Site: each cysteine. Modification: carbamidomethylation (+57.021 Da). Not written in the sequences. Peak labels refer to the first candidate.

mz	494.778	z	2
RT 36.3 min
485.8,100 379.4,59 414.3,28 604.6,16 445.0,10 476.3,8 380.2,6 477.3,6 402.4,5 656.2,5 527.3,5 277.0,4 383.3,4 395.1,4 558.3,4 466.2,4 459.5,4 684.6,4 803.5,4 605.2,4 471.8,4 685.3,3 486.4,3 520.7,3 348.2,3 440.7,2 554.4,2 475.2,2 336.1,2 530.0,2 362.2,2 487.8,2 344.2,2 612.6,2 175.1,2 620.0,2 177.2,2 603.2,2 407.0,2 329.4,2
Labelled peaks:
- y4, 414.3
- y5 +I, 527.3
- y7 +FE, 803.5
- b4-NH3, 445.0
- b5-NH3, 558.3
- precursor-H2O^2, 485.8
Top candidate: QGFEIPGIK
Probability: 95%
Modified residues: none
Elemental formula: C46H73N11O13
Monoisotopic mass: 987.5389 Da
Matched intensity: 45%
From protein: Sulfite reductase subunit C (asrC_1, A0A1F2PKM4)
Precursor neutral mass: 987.541 Da
Residues the ladder does not order: Q1-G2, F3-E4, P6-K9

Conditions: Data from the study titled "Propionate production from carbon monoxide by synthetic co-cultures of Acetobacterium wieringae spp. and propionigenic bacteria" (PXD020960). Species listed for the study: Acetobacterium wieringae and Anaerotignum neopropionicum DSM 3847. Experimental condition: strain: Acetobacterium wieringae strain JM + Anaerotignum neopropionicum DSM 3847; material: cell pellet; treatment: carbon monoxide with 20 mM acetate; medium: basal medium with 1 mM formate, 0.1 g/L yeast extract, 20 mM acetate, CO/N2/CO2 (50:30:20) headspace; time: day 15; extract: SDS lysate, in-gel trypsin digest; fraction: gel slice 3. Proteins were subjected to digestion with trypsin. The instrument in this experiment was LTQ Orbitrap; ions were fragmented by CID. Fragment tolerance: 0.5 m/z.